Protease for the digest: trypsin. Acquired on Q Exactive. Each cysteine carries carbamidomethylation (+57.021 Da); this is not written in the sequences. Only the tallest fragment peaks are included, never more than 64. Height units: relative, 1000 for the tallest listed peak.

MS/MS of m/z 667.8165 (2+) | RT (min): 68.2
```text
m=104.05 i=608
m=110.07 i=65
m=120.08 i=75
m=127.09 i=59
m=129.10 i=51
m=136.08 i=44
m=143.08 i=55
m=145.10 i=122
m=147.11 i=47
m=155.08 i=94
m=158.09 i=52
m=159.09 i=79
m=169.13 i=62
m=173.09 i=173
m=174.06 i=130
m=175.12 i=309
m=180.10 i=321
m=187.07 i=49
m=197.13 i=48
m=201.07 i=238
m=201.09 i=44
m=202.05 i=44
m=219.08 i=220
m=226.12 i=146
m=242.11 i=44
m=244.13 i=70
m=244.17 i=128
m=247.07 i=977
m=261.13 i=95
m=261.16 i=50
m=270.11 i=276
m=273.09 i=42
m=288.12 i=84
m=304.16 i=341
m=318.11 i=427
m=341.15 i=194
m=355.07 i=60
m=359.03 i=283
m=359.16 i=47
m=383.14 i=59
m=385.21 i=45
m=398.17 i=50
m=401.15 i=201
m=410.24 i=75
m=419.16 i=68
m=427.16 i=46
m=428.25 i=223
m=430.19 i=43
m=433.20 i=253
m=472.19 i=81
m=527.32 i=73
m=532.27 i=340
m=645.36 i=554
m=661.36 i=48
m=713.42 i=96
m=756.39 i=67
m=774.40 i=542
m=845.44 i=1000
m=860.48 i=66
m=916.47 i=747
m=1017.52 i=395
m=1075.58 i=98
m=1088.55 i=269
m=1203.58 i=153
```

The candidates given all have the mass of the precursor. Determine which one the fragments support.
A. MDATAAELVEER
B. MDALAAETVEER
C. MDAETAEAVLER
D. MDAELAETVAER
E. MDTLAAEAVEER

A, that is, MDATAAELVEER. Matched b and y ion counts: 14 for A, 9 for B, 7 for C, 7 for D and 7 for E.

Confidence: very high
What each peak is:
  104.05 imm(M)
  143.08 int AA
  145.10 int AT-28
  155.08 int AT-18
  158.09 y1-17
  173.09 int AT
  175.12 y1
  187.07 int DA
  201.09 int AE
  219.08 a2
  226.12 int ATA-18
  244.13 int ATA
  247.07 b2
  270.11 int DAT-18
  288.12 int DAT
  304.16 y2
  318.11 b3
  359.16 int DATA
  385.21 int AAEL
  401.15 b4-18
  419.16 b4
  433.20 y3
  472.19 b5-18
  532.27 y4
  645.36 y5
  756.39 y6-18
  774.40 y6
  845.44 y7
  916.47 y8
  1017.52 y9
  1088.55 y10
  1203.58 y11